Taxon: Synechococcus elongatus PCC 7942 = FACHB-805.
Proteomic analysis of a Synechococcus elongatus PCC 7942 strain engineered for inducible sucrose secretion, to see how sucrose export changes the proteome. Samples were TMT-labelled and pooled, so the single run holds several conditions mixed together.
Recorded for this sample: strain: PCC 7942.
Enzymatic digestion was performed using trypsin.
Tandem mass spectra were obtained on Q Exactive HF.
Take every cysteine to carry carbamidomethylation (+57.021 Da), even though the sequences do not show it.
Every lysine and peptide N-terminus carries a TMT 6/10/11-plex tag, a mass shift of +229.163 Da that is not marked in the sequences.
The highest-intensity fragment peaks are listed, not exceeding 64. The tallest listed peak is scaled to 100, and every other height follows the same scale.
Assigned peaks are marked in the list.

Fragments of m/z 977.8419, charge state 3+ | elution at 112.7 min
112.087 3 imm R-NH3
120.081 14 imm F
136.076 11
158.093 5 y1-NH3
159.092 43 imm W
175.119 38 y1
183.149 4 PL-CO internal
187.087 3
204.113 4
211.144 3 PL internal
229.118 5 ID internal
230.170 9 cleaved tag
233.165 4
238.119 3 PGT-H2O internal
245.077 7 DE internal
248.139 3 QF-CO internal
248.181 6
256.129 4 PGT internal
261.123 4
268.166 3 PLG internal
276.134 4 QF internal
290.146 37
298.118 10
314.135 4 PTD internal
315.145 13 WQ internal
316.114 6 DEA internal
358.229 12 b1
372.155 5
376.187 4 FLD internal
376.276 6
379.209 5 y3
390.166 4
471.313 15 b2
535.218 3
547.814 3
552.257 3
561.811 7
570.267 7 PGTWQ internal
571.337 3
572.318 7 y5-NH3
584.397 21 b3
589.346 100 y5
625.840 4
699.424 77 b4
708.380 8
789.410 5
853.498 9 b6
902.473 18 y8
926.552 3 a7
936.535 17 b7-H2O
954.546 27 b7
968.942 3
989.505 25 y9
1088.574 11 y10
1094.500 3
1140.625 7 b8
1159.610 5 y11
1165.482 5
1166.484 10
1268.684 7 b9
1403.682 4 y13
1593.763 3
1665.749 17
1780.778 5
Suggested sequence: QLIDPGTWQFLDEAVSPTDPLGFR - firm, 99%
PTMs: only the fixed ones | Molecular formula: C132[13C]4H204N31[15N]O40 | Mass error: +0.7 ppm | Bond coverage: 16 of 23 | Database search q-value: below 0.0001 | Organism: Synechococcus elongatus | Neutral mass: 2930.504 Da | Residues whose order the peaks leave open: P5-G6, F10-L11, D12-E13, P17-D19, P20-L21, G22-F23